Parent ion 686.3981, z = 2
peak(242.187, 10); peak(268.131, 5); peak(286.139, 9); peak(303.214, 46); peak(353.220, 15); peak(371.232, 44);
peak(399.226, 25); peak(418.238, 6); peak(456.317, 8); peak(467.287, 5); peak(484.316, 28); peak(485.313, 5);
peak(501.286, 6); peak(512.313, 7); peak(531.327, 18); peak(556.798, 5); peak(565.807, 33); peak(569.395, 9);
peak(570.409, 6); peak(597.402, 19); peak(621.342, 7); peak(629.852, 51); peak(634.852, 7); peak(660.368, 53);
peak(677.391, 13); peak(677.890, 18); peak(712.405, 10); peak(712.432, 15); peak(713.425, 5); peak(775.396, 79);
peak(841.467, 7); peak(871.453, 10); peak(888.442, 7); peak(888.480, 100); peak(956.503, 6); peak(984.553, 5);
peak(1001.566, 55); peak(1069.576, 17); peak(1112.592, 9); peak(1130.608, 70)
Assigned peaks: 242.19 is b2 | 303.21 is y2 | 353.22 is b3-H2O | 371.23 is b3 | 418.24 is y3 | 456.32 is a4 | 467.29 is b4-NH3 | 484.32 is b4 | 501.29 is y8²⁺ | 531.33 is y4 | 556.80 is y9-H2O²⁺ | 565.81 is y9²⁺ | 597.40 is b5 | 621.34 is y10-NH3²⁺ | 629.85 is y10²⁺ | 660.37 is y5 | 677.39 is precursor-H2O²⁺ | 677.89 is precursor-NH3²⁺ | 712.43 is b6 | 775.40 is y6 | 841.47 is b7 | 871.45 is y7-NH3 | 888.48 is y7 | 1001.57 is y8 | 1069.58 is b9 | 1112.59 is y9-H2O | 1130.61 is y9
Call: LKEILDELDKR
Confidence in the match: 99%
Competing matches: none found
Modifications: none | Chemical formula: C60H106N16O20 | Calculated mass: 1370.7769 Da | Error: +3.4 ppm | Intensity explained: 88% | Cleavages seen: 9 of 10

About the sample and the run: Organism(s): Adineta vaga. Sample conditions: material: whole animal soluble protein extract. Peptides were generated by digestion with trypsin. Data acquired on timsTOF Pro.